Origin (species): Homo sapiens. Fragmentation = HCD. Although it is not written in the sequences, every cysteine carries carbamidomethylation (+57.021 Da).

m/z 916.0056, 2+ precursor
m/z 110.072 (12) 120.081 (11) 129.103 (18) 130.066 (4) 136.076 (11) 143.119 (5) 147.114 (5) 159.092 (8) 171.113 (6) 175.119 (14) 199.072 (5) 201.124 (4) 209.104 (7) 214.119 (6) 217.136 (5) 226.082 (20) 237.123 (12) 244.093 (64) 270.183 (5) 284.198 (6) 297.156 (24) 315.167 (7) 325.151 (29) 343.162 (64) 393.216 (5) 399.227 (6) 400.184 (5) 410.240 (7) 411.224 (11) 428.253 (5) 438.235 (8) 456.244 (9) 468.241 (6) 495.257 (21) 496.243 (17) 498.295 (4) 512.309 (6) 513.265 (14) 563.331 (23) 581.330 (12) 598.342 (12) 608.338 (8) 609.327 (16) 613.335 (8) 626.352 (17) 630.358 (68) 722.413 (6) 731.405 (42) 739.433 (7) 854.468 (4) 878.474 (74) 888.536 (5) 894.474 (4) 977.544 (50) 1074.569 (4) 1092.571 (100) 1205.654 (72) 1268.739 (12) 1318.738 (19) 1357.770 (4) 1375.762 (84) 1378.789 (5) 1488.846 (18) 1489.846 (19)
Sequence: ENVIGLLDVFTPASSLR
Estimated confidence: 99%
Alternatives: none close
Precursor mass error: +4.3 ppm
Explained intensity: 80%
Protein match: Mitogen-activated protein kinase 13 (MAPK13, O15264)
Protein positions: 82-98
Taxon: Homo sapiens
Fragment ions: 1092.571 y10; 1375.762 y13; 878.474 y8; 1205.654 y11; 630.358 y6; 244.093 b2; 343.162 b3; 977.544 y9; 731.405 y7; 325.151 b3-H2O; 495.257 b5-H2O; 226.082 b2-H2O; 1318.738 y12; 1489.846 y14+i; 1488.846 y14; 626.352 b6; 496.243 b5-NH3; 609.327 b6-NH3; 175.119 y1; 513.265 b5; 120.081 immonium F; 456.244 b4; 613.335 y6-NH3; 608.338 b6-H2O; 438.235 b4-H2O; 739.433 b7; 315.167 a3; 284.198 int. IGL; 399.227 int. GLLD; 171.113 int. IG; 214.119 int. NV; 722.413 b7-NH3; 270.183 int. VIG; 428.253 a4; 143.119 int. IG-CO; 854.468 b8; 201.124 int. SL; 1074.569 y10-H2O